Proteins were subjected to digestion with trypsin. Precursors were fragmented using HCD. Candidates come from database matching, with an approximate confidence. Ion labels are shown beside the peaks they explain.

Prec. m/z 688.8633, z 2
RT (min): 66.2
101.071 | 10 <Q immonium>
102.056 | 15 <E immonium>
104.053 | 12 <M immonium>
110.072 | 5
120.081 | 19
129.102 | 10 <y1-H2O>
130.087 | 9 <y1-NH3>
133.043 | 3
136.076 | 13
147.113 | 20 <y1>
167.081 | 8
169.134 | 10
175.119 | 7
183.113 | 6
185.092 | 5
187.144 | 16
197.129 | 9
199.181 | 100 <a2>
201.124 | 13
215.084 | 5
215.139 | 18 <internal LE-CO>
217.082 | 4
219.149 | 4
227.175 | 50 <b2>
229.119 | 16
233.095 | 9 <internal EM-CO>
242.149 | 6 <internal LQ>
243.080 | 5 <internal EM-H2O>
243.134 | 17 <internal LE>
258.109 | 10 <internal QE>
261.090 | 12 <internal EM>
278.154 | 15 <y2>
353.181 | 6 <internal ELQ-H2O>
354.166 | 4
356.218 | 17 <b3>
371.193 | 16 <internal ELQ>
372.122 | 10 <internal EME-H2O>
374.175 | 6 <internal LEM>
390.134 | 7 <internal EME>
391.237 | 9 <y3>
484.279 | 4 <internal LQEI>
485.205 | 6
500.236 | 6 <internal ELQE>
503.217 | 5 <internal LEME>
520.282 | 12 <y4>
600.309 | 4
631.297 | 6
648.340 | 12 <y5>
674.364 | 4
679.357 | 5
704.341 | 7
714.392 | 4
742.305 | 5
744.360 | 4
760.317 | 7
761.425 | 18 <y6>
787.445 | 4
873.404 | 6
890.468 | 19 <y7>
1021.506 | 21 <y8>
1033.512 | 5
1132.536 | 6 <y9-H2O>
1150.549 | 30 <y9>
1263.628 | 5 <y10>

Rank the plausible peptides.
LLEMELQEIMK [99%]